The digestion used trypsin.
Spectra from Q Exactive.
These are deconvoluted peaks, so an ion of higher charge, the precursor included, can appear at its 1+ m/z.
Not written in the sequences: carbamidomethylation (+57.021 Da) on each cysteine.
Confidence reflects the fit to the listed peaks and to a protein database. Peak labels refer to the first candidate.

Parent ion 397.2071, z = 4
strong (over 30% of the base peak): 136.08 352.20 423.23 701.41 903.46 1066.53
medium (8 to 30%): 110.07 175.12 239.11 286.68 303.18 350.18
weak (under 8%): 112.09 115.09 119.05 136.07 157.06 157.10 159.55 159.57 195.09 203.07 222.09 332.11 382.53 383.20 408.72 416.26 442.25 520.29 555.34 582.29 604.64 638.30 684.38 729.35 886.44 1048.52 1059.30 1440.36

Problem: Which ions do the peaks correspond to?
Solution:
H immonium	110.07
R-NH3 immonium	112.09
Y immonium	136.08
y1	175.12
int(SD)	203.07
b2	239.11
y4 2+	286.68
y2	303.18
int(SDE)	332.11
b3	352.20
y6 2+	408.72
b4	423.23
y3-NH3	442.25
b5	520.29
y4-NH3	555.34
y9 2+	582.29
y5-NH3	684.38
y5	701.41
y7-NH3	886.44
y7	903.46
y8-H2O	1048.52
y8	1066.53

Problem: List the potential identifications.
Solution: THLAPYSDELRQR
Estimated probability: 99%

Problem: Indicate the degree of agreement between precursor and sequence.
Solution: Since the calculated m/z is 397.2075, the error works out to -1.0 ppm.

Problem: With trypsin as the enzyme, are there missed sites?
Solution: 1, located after R11.

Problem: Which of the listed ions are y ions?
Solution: y1, y2, y4, y5, y6, y7, y8 and y9.

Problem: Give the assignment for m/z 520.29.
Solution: The peak at m/z 520.29 is b5: the first 5 residues (THLAP), charge 1+.